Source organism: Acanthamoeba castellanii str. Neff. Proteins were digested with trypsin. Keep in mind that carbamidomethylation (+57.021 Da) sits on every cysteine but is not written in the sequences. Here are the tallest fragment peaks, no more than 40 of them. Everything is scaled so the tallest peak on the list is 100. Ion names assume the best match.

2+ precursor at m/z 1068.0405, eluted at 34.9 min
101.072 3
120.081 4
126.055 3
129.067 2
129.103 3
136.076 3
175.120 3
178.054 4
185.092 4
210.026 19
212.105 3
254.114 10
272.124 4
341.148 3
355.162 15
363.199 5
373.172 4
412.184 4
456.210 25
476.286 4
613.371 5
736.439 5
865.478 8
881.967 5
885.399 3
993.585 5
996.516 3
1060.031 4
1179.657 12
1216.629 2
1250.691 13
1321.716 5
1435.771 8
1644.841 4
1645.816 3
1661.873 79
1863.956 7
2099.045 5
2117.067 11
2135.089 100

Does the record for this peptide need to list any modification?
Yes, record acetylation on the N-terminus.

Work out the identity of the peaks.
y1 (175.120), y3 (363.199), y4 (476.286), y6 (736.439), y7 (865.478), y8 (993.585), y9 (1179.657), y10 (1250.691), y11 (1321.716), y12 (1435.771), y14 (1661.873), y15++ (881.967), y16 (1863.956), y17++ (996.516), b2 (272.124), b3 (373.172), b8 (885.399), y14-NH3 (1644.841), b2-H2O (254.114), b3-H2O (355.162), b4-H2O (456.210), prec (2135.089), PEN internal (341.148), PENA internal (412.184), imm. Q (101.072), imm. F (120.081)

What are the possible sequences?
[Acetyl]-TQTTPENAAWKEFLLSTR
ID confidence: 99%